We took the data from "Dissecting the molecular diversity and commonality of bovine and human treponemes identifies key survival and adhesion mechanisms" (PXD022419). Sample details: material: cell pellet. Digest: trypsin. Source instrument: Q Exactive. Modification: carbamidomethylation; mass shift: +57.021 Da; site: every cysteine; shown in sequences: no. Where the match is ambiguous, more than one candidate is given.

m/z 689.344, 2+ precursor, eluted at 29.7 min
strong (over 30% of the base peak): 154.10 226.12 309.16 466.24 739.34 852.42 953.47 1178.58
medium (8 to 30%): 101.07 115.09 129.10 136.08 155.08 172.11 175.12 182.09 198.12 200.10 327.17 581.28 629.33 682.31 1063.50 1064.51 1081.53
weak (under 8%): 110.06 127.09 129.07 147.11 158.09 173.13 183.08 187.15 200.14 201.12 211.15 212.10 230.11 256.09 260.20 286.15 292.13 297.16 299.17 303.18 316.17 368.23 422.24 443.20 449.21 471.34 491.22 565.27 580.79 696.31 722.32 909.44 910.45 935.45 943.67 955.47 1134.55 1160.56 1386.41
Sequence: QAPQTIGTDYQR - 99%
PTMs: none | Molecular formula: C58H92N18O21 | Intensity explained: 76% | Precursor neutral mass: 1376.673 Da
Marked peaks: 101.07 [a1] | 136.08 [Imm-Y] | 158.09 [y1-NH3] | 172.11 [a2] | 175.12 [y1] | 182.09 [b2-H2O] | 183.08 [b2-NH3] | 198.12 [internal-PQ-CO] | 200.10 [b2] | 212.10 [internal-QT-H2O] | 226.12 [internal-PQ] | 230.11 [internal-QT] | 286.15 [y2-NH3] | 292.13 [internal-YQ] | 297.16 [b3] | 303.18 [y2] | 309.16 [internal-PQT-H2O] | 327.17 [internal-PQT] | 449.21 [y3-NH3] | 466.24 [y3] | 580.79 [y10-H2O²⁺] | 682.31 [y5] | 722.32 [y6-NH3] | 739.34 [y6] | 852.42 [y7] | 935.45 [y8-H2O] | 953.47 [y8] | 1064.51 [y9-NH3] | 1081.53 [y9] | 1160.56 [y10-H2O] | 1178.58 [y10]